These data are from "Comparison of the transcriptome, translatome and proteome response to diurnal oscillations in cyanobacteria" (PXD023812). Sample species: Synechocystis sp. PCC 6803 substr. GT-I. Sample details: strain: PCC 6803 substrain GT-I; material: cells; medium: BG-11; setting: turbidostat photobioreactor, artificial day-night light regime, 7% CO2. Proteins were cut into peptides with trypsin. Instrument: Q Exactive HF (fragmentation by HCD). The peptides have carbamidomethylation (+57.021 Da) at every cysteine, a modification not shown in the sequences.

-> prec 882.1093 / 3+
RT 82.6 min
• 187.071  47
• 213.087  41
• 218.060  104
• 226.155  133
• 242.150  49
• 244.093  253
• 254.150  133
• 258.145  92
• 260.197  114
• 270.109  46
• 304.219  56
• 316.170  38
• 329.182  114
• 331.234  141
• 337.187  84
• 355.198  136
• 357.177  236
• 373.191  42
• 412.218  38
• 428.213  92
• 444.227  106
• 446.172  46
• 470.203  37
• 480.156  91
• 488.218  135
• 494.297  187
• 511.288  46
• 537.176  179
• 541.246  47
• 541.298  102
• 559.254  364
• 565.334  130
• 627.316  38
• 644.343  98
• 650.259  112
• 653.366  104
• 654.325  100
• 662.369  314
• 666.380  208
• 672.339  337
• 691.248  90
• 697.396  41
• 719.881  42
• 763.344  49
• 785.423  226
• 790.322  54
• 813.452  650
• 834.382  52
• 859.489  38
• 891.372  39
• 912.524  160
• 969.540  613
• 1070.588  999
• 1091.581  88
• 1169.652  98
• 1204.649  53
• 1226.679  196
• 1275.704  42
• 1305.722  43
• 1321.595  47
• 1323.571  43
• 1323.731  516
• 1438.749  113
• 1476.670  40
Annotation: 260.20 = y2 +LK, 331.23 = y3 +A, 494.30 = y4 +Y, 565.33 = y5 +A, 666.38 = y6 +T, 813.45 = y7 +F, 912.52 = y8 +V, 969.54 = y9 +G, 1070.59 = y10 +T, 1169.65 = y11 +V, 1226.68 = y12 +G, 1323.73 = y13 +P, 662.37 = y13²⁺, 1438.75 = y14 +D, 719.88 = y14²⁺, 187.07 = b2 +DA, 244.09 = b3 +G, 357.18 = b4 +L, 488.22 = b5 +M, 559.25 = b6 +A, 672.34 = b7 +L, 785.42 = b8 +L, 1321.60 = b13, 1305.72 = y13-H2O, 653.37 = y13-H2O²⁺, 470.20 = b5-H2O, 541.25 = b6-H2O, 654.33 = b7-H2O, 329.18 = a4, 644.34 = a7, 213.09 = internal DP, 218.06 = internal GC, 242.15 = internal AGL, 254.15 = internal PGV, 258.15 = internal GVT, 270.11 = internal DPG, 316.17 = internal LMA, 355.20 = internal PGVT, 373.19 = internal AGLM, 412.22 = internal PGVTG, 444.23 = internal LLGC, 480.16 = internal CGFD, 511.29 = internal PGVTGV
What it could be:
1) DAGLMALLGCGFDPGVTGVFTAYALK | 0.99
Modified residues: only the fixed ones
Molecular formula: C120H186N28O35S2
Monoisotopic mass: 2643.3077 Da
Explained intensity: 84%
Bonds covered: 20 of 25
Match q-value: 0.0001
Taxon: Synechocystis sp.
Observed mass: 2643.306 Da
Order taken from the database: D1-A2, G9-F12, L25-K26